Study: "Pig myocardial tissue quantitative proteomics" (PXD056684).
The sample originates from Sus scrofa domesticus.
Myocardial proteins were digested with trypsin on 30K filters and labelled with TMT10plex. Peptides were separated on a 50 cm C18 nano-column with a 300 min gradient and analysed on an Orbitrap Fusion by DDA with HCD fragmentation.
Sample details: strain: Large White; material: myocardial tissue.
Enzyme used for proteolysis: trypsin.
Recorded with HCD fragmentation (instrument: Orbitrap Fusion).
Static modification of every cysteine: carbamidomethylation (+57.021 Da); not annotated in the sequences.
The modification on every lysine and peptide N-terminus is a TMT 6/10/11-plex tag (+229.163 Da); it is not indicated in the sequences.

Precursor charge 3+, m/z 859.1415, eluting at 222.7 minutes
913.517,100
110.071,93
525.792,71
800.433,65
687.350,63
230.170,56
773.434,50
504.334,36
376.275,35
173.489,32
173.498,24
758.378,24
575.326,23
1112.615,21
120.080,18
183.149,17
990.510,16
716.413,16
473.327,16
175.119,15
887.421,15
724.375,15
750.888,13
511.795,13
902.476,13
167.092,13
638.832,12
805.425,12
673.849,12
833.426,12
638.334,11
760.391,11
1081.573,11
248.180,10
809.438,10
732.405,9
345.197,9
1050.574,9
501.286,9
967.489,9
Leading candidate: DGVADILHVLNSPLEGPDQK
Confidence: very strong
PTMs: only the fixed ones | Chemical formula: C108[13C]8H189N27[15N]2O36 | Theoretical neutral mass: 2574.4059 Da | Mass error: -1.3 ppm | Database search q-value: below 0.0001 | Order not fixed by the main ion series: G2-V3, A4-D5, L10-S12, P13-L14, P17-D18
Matched peaks:
ion	m/z
H immonium	110.071
intact tag	230.170
b1	345.197
y1	376.275
b3	501.286
y2	504.334
b8^2+	525.792
b9^2+	575.326
b5	687.350
y4	716.413
b12^2+	732.405
y5	773.434
b6	800.433
y6	902.476
b7	913.517
b8	1050.574
y8	1112.615